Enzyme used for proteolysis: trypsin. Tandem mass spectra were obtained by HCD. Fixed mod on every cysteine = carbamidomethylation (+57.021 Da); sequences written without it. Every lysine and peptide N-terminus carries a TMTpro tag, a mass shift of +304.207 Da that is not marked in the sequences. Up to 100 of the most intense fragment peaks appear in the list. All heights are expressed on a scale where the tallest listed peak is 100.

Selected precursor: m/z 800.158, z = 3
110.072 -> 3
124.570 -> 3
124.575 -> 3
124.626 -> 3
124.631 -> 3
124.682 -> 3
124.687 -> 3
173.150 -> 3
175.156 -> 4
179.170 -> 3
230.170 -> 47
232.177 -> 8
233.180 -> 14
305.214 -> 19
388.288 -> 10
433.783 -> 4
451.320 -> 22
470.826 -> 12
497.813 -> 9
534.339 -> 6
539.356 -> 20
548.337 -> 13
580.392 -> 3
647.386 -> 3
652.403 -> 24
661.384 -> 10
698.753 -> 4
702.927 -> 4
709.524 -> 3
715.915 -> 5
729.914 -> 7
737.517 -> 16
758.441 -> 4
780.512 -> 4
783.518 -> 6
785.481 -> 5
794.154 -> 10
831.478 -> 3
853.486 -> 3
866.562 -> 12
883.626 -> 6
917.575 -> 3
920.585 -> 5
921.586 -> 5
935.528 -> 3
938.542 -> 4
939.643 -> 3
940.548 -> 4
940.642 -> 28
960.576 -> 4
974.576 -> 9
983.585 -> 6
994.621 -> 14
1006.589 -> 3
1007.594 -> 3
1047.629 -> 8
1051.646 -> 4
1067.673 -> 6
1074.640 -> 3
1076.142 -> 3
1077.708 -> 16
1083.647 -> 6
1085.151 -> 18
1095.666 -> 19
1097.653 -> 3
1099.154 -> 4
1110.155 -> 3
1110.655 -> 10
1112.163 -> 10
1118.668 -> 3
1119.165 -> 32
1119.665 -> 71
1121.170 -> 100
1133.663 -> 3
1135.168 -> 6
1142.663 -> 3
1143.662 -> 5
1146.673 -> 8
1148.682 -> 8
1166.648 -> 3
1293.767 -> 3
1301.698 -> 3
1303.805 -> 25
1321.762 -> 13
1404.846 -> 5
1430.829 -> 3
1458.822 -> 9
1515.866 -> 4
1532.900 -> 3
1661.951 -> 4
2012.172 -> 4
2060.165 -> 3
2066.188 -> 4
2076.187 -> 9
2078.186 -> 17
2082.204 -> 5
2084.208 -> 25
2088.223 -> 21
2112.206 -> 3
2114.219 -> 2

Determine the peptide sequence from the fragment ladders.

A neutral mass of 2397.452 Da follows from the precursor at m/z 800.158 with charge 3+.

Reading from the C-terminal end, the y series starts at water plus a proton (19.018):
y1 451.320: +432.302 = K(+304.21)
y2 883.626: +432.306 = K(+304.21)
y3 940.642: +57.016 = G
y4 1077.708: +137.066 = H
y6 1303.805: +226.097 = a gap, perhaps E + P
y7 1404.846: +101.041 = T
y8 1532.900: +128.054 = Q
y9 1661.951: +129.051 = E
From the last y ion up to MH+: 736.51 = K(+304.21) with the terminal +304.21

The b series is read from the N-terminus and starts from a proton (1.007):
b1 737.517: +736.510 = K(+304.21) with the terminal +304.21
b2 866.562: +129.045 = E
b3 994.621: +128.059 = Q
b4 1095.666: +101.045 = T
b6 1321.762: +226.096 = a gap, perhaps E + P
b7 1458.822: +137.060 = H
From the end of the b ladder to the whole peptide (MH+, less water): 921.63 = an unassigned stretch

These steps get as far as KEQT[226.096 Da]HGKK, leaving the gaps open.

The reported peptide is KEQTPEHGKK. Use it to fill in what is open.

PE weighs 226.095, for the gap of 226.096.
The peptide's calculated mass is 2397.449 Da.

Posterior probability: 0.99
Peak labels:
| m/z | ion |
|---|---|
| 110.072 | immonium H |
| 305.214 | whole tag |
| 433.783 | b2++ |
| 451.320 | y1 |
| 470.826 | y3++ |
| 497.813 | b3++ |
| 539.356 | y4++ |
| 548.337 | b4++ |
| 652.403 | y6++ |
| 661.384 | b6++ |
| 702.927 | y7++ |
| 709.524 | a1 |
| 729.914 | b7++ |
| 737.517 | b1 |
| 758.441 | y8-NH3++ |
| 794.154 | p-H2O+++ |
| 831.478 | y9++ |
| 853.486 | int. PEHGK |
| 866.562 | b2 |
| 883.626 | y2 |
| 940.642 | y3 |
| 974.576 | b9++ |
| 994.621 | b3 |
| 1067.673 | a4 |
| 1077.708 | y4 |
| 1095.666 | b4 |
| 1293.767 | a6 |
| 1303.805 | y6 |
| 1321.762 | b6 |
| 1404.846 | y7 |
| 1430.829 | a7 |
| 1458.822 | b7 |
| 1532.900 | y8 |
| 1661.951 | y9 |